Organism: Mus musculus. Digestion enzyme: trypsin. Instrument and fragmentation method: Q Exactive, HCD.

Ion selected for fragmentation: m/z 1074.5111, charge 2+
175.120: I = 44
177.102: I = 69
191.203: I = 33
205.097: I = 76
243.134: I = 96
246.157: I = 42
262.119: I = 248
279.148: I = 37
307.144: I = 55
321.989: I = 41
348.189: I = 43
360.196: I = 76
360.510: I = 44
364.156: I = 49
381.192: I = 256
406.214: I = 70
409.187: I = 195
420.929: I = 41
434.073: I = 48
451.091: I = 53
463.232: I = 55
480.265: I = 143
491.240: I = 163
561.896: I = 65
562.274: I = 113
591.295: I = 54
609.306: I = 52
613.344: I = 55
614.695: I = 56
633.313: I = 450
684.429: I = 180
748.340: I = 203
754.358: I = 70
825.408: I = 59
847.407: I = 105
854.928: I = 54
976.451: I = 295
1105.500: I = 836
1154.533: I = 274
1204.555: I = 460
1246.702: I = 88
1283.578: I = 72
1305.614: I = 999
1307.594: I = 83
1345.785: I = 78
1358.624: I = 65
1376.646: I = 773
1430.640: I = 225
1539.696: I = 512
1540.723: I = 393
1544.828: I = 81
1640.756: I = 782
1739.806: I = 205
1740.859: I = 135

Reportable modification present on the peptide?
The answer is no.

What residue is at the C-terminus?
Arginine, R.

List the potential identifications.
GFGFVTYATVEEVDAAMNAR [very high, 99%]

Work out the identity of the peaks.
175.120	y1
177.102	a2
205.097	b2
246.157	y2
262.119	b3
348.189	int. FVT
360.196	y3
381.192	a4
409.187	b4
491.240	y4
562.274	y5
591.295	b6-H2O
609.306	b6
633.313	y6
748.340	y7
754.358	b7-H2O
825.408	b8-H2O
847.407	y8
976.451	y9
1105.500	y10
1154.533	b11-H2O
1204.555	y11
1283.578	b12-H2O
1305.614	y12
1358.624	y13-H2O
1376.646	y13
1539.696	y14
1640.756	y15
1739.806	y16

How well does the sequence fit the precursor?
The m/z calculates to 1074.5070, so the error is +3.9 ppm.

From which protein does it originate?
Heterogeneous nuclear ribonucleoprotein A1 (Hnrnpa1, P49312), residues 56 to 75.